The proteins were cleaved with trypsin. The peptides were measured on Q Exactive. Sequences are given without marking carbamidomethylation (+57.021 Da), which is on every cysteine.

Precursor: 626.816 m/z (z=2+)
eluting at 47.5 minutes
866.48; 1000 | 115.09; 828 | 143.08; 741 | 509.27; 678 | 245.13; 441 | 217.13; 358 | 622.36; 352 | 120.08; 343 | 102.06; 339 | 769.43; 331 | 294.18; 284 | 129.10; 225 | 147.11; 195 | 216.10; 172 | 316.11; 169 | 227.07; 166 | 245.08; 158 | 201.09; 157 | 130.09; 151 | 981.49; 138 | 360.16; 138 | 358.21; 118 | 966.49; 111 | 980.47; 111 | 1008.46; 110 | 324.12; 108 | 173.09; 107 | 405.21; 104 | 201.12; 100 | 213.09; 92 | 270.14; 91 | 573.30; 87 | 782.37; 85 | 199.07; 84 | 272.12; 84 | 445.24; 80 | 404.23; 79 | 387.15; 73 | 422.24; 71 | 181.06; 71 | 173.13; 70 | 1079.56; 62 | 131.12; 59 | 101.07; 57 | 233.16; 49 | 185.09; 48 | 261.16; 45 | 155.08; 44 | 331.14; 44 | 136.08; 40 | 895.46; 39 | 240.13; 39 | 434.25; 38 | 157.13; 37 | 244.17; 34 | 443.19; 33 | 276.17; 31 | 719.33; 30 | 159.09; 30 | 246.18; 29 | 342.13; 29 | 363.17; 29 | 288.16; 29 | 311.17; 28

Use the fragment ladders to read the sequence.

The precursor at m/z 626.816, charge 2+, has a neutral mass of 1251.617 Da.

y ladder, starting at 19.018 for water plus a proton, read from the C-terminus:
y1 147.11: +128.09 = K
y2 294.18: +147.07 = F
y3 422.24: +128.06 = Q
y4 509.27: +87.03 = S
y5 622.36: +113.09 = L/I
y6 769.43: +147.07 = F
y7 866.48: +97.05 = P
Subtract the last y ion from the whole peptide (MH+): 386.14 = residues left unassigned

From a start of one proton (1.007), the b ions read from the N-terminal end:
b2 143.08: +142.07 = possibly A + A
b3 272.12: +129.04 = E
b4 387.15: +115.03 = D

Combined: {142.07}EDPFLSQFK. These steps give only the mass of each gap. Any L could be I.

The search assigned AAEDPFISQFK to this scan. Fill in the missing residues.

- AA: calculated 142.074, observed 142.07
Whole peptide: calculated 1251.614 Da, measured 1251.617.

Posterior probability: 0.99
Explained peaks: 866.48 [y7] | 115.09 [a2] | 143.08 [b2] | 509.27 [y4] | 245.13 [PF internal] | 217.13 [PF-CO internal] | 622.36 [y5] | 120.08 [imm. F] | 102.06 [imm. E] | 769.43 [y6] | 294.18 [y2] | 129.10 [y1-H2O] | 147.11 [y1] | 216.10 [SQ internal] | 316.11 [AED internal] | 227.07 [ED-H2O internal] | 245.08 [ED internal] | 201.09 [AE internal] | 130.09 [y1-NH3] | 360.16 [DPF internal] | 358.21 [PFI internal] | 324.12 [EDP-H2O internal] | 173.09 [AE-CO internal] | 405.21 [y3-NH3] | 201.12 [IS internal] | 213.09 [DP internal] | 573.30 [PFISQ internal] | 272.12 [b3] | 445.24 [PFIS internal] | 404.23 [y3-H2O] | 387.15 [b4] | 422.24 [y3] | 173.13 [IS-CO internal] | 101.07 [imm. Q] | 233.16 [FI-CO internal] | 185.09 [DP-CO internal] | 261.16 [FI internal] | 276.17 [y2-H2O] | 342.13 [EDP internal] | 363.17 [SQF internal]